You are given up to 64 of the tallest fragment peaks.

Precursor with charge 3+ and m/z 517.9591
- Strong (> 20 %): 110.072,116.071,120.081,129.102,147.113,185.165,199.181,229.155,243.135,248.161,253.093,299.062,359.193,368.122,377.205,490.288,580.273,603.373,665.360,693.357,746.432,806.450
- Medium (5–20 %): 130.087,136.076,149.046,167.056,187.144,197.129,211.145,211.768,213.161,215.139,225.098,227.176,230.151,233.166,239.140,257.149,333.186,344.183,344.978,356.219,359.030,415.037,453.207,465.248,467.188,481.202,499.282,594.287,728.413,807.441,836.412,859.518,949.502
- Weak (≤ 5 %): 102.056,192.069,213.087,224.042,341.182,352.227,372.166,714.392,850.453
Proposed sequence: LVDHDIIE[+14.0157]ILETK
Conf.: 0.90
Monoisotopic mass: 1550.8556 Da | Mass error: -0.1 ppm | Bond coverage: 10 of 12 | Observed mass: 1550.855 Da | Residues whose order the peaks leave open: L1-V2, D3-H4
Peak assignments: 147.113 = y(1) | 248.161 = y(2) | 377.205 = y(3) | 490.288 = y(4) | 603.373 = y(5) | 746.432 = y(6) | 859.518 = y(7) | 213.161 = b(2) | 465.248 = b(4) | 580.273 = b(5) | 693.357 = b(6) | 806.450 = b(7) | 949.502 = b(8) | 129.102 = y(1)-H2O | 130.087 = y(1)-NH3 | 230.151 = y(2)-H2O | 116.071 = y(2)-NH3++ | 359.193 = y(3)-H2O | 185.165 = a(2) | 665.360 = a(6) | 199.181 = II-CO internal | 215.139 = LE-CO internal | 225.098 = DH-CO internal | 227.176 = II internal | 229.155 = IE[+14.0157]-CO internal | 239.140 = IE[+14.0157]-H2O internal | 243.135 = LE internal | 253.093 = DH internal | 257.149 = IE[+14.0157] internal | 344.183 = LET internal | 356.219 = ILE internal | 368.122 = DHD internal | 467.188 = VDHD internal | 499.282 = E[+14.0157]ILE internal | 102.056 = E immonium | 110.072 = H immonium

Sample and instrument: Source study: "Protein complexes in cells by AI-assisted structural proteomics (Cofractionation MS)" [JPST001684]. This sample is of Bacillus subtilis subsp. subtilis str. 168 origin. Experimental condition: strain: 168. Enzyme: trypsin. The measurements were made on Q Exactive.